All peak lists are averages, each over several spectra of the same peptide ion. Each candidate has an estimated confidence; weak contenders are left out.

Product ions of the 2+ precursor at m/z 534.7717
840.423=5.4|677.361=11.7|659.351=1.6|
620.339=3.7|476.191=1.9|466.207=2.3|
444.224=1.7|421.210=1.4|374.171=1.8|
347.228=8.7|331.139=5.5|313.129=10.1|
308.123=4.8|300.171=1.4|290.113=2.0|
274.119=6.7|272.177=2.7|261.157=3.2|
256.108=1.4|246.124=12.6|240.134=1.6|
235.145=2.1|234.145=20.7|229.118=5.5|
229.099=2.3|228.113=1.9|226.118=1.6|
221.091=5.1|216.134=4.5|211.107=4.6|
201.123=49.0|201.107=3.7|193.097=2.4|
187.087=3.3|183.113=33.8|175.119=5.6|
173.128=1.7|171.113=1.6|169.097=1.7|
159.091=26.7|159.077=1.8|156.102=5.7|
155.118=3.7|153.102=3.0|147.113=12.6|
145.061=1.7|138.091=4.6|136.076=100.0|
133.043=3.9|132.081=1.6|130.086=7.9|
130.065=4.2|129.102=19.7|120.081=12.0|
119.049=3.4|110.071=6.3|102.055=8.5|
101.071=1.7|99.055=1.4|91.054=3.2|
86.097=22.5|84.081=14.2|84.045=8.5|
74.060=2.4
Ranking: {"EVYGSWLSK": 0.99}
Mods: none; Cleavages seen: 6 of 8; Order not shown by the fragments: E1-V2, S5-W6
Identified fragments:
840.423=5.4 y7|677.361=11.7 y6|659.351=1.6 y6-H2O|
620.339=3.7 y5|476.191=1.9 unassigned|466.207=2.3 unassigned|
444.224=1.7 internal GSWL|421.210=1.4 unassigned|374.171=1.8 b3-H2O|
347.228=8.7 y3|331.139=5.5 internal GSW|313.129=10.1 internal GSW-H2O|
308.123=4.8 internal YGS|300.171=1.4 internal WL|290.113=2.0 internal YGS-H2O|
274.119=6.7 internal SW|272.177=2.7 internal WL-CO|261.157=3.2 unassigned|
256.108=1.4 internal SW-H2O|246.124=12.6 internal SW-CO|240.134=1.6 unassigned|
235.145=2.1 y2 13C|234.145=20.7 y2|229.118=5.5 b2|
229.099=2.3 unassigned|228.113=1.9 unassigned|226.118=1.6 unassigned|
221.091=5.1 internal YG|216.134=4.5 y2-H2O|211.107=4.6 b2-H2O|
201.123=49.0 a2|201.107=3.7 unassigned|193.097=2.4 internal YG-CO|
187.087=3.3 unassigned|183.113=33.8 unassigned|175.119=5.6 unassigned|
173.128=1.7 unassigned|171.113=1.6 unassigned|169.097=1.7 unassigned|
159.091=26.7 immonium W|159.077=1.8 unassigned|156.102=5.7 unassigned|
155.118=3.7 unassigned|153.102=3.0 unassigned|147.113=12.6 y1|
145.061=1.7 internal GS|138.091=4.6 unassigned|136.076=100.0 immonium Y|
133.043=3.9 unassigned|132.081=1.6 unassigned|130.086=7.9 y1-NH3|
130.065=4.2 unassigned|129.102=19.7 y1-H2O|120.081=12.0 unassigned|
119.049=3.4 unassigned|110.071=6.3 unassigned|102.055=8.5 a1|
101.071=1.7 unassigned|99.055=1.4 unassigned|91.054=3.2 unassigned|
86.097=22.5 immonium L/I|84.081=14.2 immonium K-NH3|84.045=8.5 immonium E-H2O|
74.060=2.4 unassigned

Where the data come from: The specimen is from Escherichia coli. MS2 fragmentation method: HCD.